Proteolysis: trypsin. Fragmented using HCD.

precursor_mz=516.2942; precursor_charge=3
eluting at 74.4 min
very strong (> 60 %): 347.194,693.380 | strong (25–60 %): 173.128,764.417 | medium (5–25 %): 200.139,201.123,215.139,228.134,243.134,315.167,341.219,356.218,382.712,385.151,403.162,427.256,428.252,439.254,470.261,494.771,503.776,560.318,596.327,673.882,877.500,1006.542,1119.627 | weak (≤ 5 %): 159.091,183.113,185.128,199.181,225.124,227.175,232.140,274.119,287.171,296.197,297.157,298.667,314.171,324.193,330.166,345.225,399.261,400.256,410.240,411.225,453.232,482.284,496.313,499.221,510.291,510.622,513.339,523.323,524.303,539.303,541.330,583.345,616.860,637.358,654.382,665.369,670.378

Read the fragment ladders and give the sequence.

Precursor record: m/z 516.2942 | charge 3+ | neutral mass 1545.861 Da.

y ladder, read from the C-terminal end, beginning with water plus a proton (19.018):
y2 232.140: +213.122 = a gap, perhaps G + R, or N + V
y3 345.225: +113.085 = L/I
y4 482.284: +137.059 = H
y5 539.303: +57.019 = G
y6 596.327: +57.024 = G
y7 693.380: +97.053 = P
y8 764.417: +71.037 = A
y9 877.500: +113.083 = L/I
y10 1006.542: +129.042 = maybe E
y11 1119.627: +113.085 = L/I
Step from the last y ion to MH+: 427.24 = a gap (residues unknown)

b series, N-terminal residue first, counted from a proton (1.007):
b2 201.123: +200.116 = a gap, perhaps L/I + S, or T + V
b3 315.167: +114.044 = N
b4 428.252: +113.085 = L/I
b5 541.330: +113.078 = L/I
b6 670.378: +129.048 = maybe E

Sequence with mass gaps: (200.116 Da)NLL(129.048 Da)LAPGGHL(213.122 Da). L = Leu or Ile.

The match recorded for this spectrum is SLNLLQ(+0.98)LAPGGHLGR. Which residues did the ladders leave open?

- SL: calculated 200.116, observed 200.116
- Q(+0.98): calculated 129.043, observed 129.048
- GR: calculated 213.123, observed 213.122
The whole peptide comes to 1545.863 Da, against 1545.861 measured.

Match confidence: near certain
Assignments: y7 = 693.380, y7²⁺ = 347.194, a2 = 173.128, y8 = 764.417, y11²⁺ = 560.318, b3 = 315.167, y8²⁺ = 382.712, y9 = 877.500, int. LQ(+0.98) = 243.134, b2 = 201.123, y10²⁺ = 503.776, int. LN-CO = 200.139, int. LLQ(+0.98) = 356.218, y10 = 1006.542, int. LN = 228.134, b4 = 428.252, y13²⁺ = 673.882, y6 = 596.327, int. LNL = 341.219, y9²⁺ = 439.254, int. LQ(+0.98)-CO = 215.139, int. LQ(+0.98)LA = 427.256, int. NLLQ(+0.98) = 470.261, y11 = 1119.627, a4 = 400.256, y12²⁺ = 616.860, int. Q(+0.98)LA = 314.171, y2 = 232.140, int. LL = 227.175, y5 = 539.303, b4-H2O = 410.240, p-NH3³⁺ = 510.622, b5 = 541.330, y3 = 345.225, int. LL-CO = 199.181, y13-NH3²⁺ = 665.369, y6²⁺ = 298.667, y4 = 482.284, b6 = 670.378, p-H2O³⁺ = 510.291, a5 = 513.339, b4-NH3 = 411.225, a3 = 287.171, b5-H2O = 523.323, b3-H2O = 297.157, b2-H2O = 183.113, int. LA = 185.128, b5-NH3 = 524.303